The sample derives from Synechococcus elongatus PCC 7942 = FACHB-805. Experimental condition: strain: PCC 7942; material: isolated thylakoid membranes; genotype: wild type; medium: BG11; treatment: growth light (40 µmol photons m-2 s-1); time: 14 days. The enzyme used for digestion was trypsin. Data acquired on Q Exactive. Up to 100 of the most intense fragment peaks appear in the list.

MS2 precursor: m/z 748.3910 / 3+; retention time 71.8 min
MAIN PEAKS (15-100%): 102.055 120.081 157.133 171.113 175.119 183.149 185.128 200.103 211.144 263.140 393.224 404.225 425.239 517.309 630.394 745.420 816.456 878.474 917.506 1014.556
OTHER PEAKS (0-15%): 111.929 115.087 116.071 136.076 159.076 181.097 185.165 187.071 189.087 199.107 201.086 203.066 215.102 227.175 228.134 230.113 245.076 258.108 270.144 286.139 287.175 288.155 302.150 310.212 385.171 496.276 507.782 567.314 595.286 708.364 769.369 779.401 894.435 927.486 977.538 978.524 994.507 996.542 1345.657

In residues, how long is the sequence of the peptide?
Length: 21 residues.

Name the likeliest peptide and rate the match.
ALFPIVDAASDEPTADLLTQR, 0.99

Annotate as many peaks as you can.
175.119	y1
404.225	y3
517.309	y4
630.394	y5
745.420	y6
816.456	y7
917.506	y8
1014.556	y9
507.782	y9²⁺
1345.657	y12
185.128	b2
996.542	y9-H2O
157.133	a2
159.076	internal AS
171.113	internal PT-CO
181.097	internal PT-H2O
183.149	internal PI-CO
187.071	internal DA
199.107	internal PT
203.066	internal SD
211.144	internal PI
215.102	internal VD
227.175	internal LL
230.113	internal TQ
245.076	internal DE
258.108	internal DAA
270.144	internal PTA
286.139	internal VDA
310.212	internal PIV
385.171	internal PTAD
425.239	internal PIVD
496.276	internal PIVDA
567.314	internal PIVDAA
102.055	imm E
120.081	imm F

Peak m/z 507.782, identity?
Assignment for m/z 507.782: y9²⁺, i.e. the last 9 residues (PTADLLTQR), charge 2+.

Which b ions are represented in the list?
b2.